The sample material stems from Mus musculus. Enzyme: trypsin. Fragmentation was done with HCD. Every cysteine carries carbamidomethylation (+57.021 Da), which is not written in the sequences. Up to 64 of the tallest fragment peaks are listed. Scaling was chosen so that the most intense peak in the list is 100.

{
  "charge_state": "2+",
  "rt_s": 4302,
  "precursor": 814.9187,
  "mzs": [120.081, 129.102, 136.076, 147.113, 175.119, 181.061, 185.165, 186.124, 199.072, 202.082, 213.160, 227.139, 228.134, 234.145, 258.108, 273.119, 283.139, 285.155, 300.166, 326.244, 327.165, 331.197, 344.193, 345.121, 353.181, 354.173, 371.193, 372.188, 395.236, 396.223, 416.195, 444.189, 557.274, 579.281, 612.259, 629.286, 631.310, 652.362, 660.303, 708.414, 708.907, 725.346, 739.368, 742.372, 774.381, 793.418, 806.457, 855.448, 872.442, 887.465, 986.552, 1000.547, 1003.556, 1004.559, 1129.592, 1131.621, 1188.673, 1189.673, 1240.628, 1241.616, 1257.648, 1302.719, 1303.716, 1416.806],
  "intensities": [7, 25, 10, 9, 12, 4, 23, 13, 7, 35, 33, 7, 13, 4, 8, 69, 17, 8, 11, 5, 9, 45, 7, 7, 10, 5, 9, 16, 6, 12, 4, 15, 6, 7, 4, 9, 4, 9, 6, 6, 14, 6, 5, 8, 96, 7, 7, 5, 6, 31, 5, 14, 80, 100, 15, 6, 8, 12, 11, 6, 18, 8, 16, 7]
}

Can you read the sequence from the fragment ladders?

The 2+ precursor ion, m/z 814.9187, has neutral mass 1627.823 Da.

y series (read from the C-terminus; start 19.018, water plus a proton):
y1 147.113: +128.095 = K
y2 234.145: +87.032 = S
y3 331.197: +97.052 = P
y? 774.381: +443.184 = residues not identified by this step
y? 887.465: +113.084 = L/I
y? 1000.547: +113.082 = L/I
y? 1129.592: +129.045 = E
y? 1257.648: +128.056 = Q
What remains between the final y ion and the whole peptide (MH+)? 371.18 = residues not identified by this step

Stepping through the b ions from the N-terminus, beginning from a proton (1.007):
b2 202.082: +201.075 = possibly N + S
b3 273.119: +71.037 = A
b4 372.188: +99.069 = V
b6 629.286: +257.098 = possibly A + W, or C(+57.02) + P, or E + Q
b7 742.372: +113.086 = L/I
b8 855.448: +113.076 = L/I

Result: (201.075 Da)AVQELL(443.184 Da)PSK, incomplete where a mass is shown. Read L as L or I.

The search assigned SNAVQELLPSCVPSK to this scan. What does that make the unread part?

SN accounts for the 201.075 gap (calc. 201.075).
PSC(+57.02)V accounts for the 443.184 gap (calc. 443.184).
Peptide mass: 1627.824 Da (calculated).

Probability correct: 99%
What each peak is:
129.102	y1-H2O
147.113	y1
202.082	b2
228.134	int VQ
234.145	y2
258.108	int QE
273.119	b3
285.155	int NAV
331.197	y3
344.193	a4
345.121	int PSC
353.181	int QEL-H2O
354.173	b4-H2O
371.193	int QEL
372.188	b4
444.189	int PSCV
612.259	b6-NH3
629.286	b6
660.303	y6-NH3
725.346	b7-NH3
742.372	b7
774.381	y7
855.448	b8
887.465	y8
1000.547	y9
1129.592	y10
1240.628	y11-NH3
1257.648	y11
Probably co-isolated: LVINGKPITIFQER [z=2] - y1 175.119, b2 213.160, b3 326.244, y6 793.418, y8 1003.556, y10 1188.673, y11 1302.719